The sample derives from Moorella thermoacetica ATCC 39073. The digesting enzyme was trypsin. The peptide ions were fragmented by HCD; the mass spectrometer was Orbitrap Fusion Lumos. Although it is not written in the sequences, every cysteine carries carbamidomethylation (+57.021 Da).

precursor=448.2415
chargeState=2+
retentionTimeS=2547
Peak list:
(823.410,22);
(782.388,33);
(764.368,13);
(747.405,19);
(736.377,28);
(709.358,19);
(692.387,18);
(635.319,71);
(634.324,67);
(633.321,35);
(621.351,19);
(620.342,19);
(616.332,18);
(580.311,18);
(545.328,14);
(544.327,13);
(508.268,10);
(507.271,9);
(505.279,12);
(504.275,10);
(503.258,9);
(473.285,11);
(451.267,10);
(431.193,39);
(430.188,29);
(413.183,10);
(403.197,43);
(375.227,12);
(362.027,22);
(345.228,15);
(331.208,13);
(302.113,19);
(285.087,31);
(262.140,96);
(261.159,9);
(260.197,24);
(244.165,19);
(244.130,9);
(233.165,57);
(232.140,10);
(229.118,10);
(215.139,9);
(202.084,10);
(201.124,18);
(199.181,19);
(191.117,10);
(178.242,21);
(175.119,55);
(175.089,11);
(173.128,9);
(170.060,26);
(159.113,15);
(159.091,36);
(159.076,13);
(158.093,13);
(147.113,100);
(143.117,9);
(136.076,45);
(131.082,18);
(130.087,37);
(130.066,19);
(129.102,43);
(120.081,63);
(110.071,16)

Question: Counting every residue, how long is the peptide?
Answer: A total of 7 residues.

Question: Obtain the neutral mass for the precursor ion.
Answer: (m/z − 1.00728) × 2 = 894.468 Da.

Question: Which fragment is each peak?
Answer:
120.081 imm F
158.093 y1-NH3
175.119 y1
233.165 a2
261.159 b2
635.319 y5
764.368 y6-H2O
782.388 y6

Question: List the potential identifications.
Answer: IFTEMVR, 85% / another sequence or form, 15%

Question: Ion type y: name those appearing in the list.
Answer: y1, y5 and y6.